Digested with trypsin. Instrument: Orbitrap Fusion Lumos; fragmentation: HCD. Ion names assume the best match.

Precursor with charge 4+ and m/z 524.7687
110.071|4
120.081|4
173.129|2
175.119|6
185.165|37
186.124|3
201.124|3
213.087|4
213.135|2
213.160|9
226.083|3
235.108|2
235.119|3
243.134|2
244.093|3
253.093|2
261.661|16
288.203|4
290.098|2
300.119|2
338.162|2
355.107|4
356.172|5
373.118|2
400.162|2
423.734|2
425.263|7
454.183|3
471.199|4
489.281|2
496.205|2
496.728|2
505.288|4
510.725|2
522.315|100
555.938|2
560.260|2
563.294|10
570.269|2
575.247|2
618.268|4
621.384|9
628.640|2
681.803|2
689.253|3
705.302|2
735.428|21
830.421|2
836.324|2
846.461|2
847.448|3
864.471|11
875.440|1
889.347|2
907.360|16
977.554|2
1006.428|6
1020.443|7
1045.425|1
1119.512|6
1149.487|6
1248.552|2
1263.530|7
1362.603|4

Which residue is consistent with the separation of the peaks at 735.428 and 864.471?
A difference of 129.043 is observed; it matches glutamate (E), residue mass 129.043.

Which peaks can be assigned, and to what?
175.12 y1 +R | 288.20 y2 +L | 425.26 y3 +H | 213.14 y3^2 | 522.32 y4 +P | 261.66 y4^2 | 621.38 y5 +V | 735.43 y6 +N | 864.47 y7 +E | 977.55 y8 +L | 489.28 y8^2 | 555.94 y14^3 | 628.64 y16^3 +AF | 213.16 b2 +LV | 830.42 b7 | 1119.51 b10 +SSD | 560.26 b10^2 | 505.29 y4-NH3 | 846.46 y7-H2O | 847.45 y7-NH3 | 423.73 y7-H2O^2 | 185.17 a2 | 226.08 EN-H2O internal | 235.11 FS internal | 235.12 PH internal | 243.13 LE internal | 244.09 EN internal | 253.09 HD internal | 290.10 SSD internal | 356.17 AFH internal | 400.16 FHD internal | 471.20 AFHD internal | 110.07 H immonium | 120.08 F immonium

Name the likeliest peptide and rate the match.
LVAFHDFSSDLENVPHLR
Match probability: 0.99

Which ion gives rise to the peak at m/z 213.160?
The signal at m/z 213.160 corresponds to b2, namely the first 2 residues (LV), charge 1+.